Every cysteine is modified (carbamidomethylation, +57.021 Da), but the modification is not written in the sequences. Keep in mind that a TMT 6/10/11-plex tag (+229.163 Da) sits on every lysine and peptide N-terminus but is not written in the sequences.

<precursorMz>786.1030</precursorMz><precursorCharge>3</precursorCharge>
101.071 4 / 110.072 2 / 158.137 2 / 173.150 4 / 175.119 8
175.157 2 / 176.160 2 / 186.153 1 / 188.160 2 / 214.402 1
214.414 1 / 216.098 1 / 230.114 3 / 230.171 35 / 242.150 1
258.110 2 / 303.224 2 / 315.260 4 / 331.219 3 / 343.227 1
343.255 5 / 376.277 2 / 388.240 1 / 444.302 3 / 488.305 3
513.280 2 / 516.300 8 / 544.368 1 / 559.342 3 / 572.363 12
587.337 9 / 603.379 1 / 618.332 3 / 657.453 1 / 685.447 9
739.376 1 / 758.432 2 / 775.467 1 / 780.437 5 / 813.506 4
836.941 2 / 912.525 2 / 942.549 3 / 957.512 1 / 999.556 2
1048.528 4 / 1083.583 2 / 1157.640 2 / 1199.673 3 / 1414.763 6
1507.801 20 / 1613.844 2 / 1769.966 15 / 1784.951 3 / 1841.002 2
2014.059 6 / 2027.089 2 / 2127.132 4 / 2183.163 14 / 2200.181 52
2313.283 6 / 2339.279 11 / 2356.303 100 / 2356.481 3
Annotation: 175.12 y1 +R, 775.47 y4 +NKE, 388.24 y4²⁺, 912.53 y5 +H, 999.56 y6 +S, 1199.67 y8 +VT, 1414.76 y10 +SQ, 1784.95 y13 +IQE, 2014.06 y15 +TQ, 343.26 b1 +L, 444.30 b2 +T, 572.36 b3 +Q, 685.45 b4 +I, 813.51 b5 +Q, 942.55 b6 +E, 1157.64 b8 +SQ, 758.43 y4-NH3, 1083.58 y7-NH3, 315.26 a1, 544.37 a3, 657.45 a4, 780.44 parent-NH3³⁺, 2356.30 parent, 101.07 imm(Q), 110.07 imm(H), 230.17 tag ion
Putative peptide: LTQIQESQVTSHNKER (confidence 99%)
Chemical formula: C94[13C]8H172N28[15N]2O33
Bonds covered: 11 of 15
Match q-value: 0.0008
Protein: RNA polymerase-associated protein RTF1 homolog (RTF1, Q92541)
Observed mass: 2355.287 Da

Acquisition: Taxonomy: Homo sapiens. The protein sample was treated with trypsin for digestion. Spectra from Q Exactive HF-X. Peaks come from MaxQuant's processed lists, in which most multiply charged fragments are given as 1+.